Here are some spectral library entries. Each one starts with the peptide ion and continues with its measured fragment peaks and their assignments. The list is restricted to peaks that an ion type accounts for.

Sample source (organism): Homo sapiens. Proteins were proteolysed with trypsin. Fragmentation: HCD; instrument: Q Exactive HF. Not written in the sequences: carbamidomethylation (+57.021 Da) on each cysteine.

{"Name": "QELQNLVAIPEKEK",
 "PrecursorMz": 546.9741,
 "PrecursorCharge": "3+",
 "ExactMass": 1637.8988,
 "Mz": [101.071,102.055,129.102,130.086,147.113,315.676,355.197,356.195,404.252,484.240,595.281,596.272,613.295,630.346,708.362,709.353,726.382,743.426,814.468,913.536],
 "i": [16,26,75,19,33,19,15,10,13,16,18,14,24,100,15,19,11,12,35,14],
 "ann": ["a1+","immonium E","y1-H2O+","y1-NH3+","y1+","y5++","PEK internal","LQN internal","y3+","PEKE internal","b5-H2O+","b5-NH3+","b5+","y5+","b6-H2O+","b6-NH3+","b6+","y6+","y7+","y8+"]}
How sure: 0.95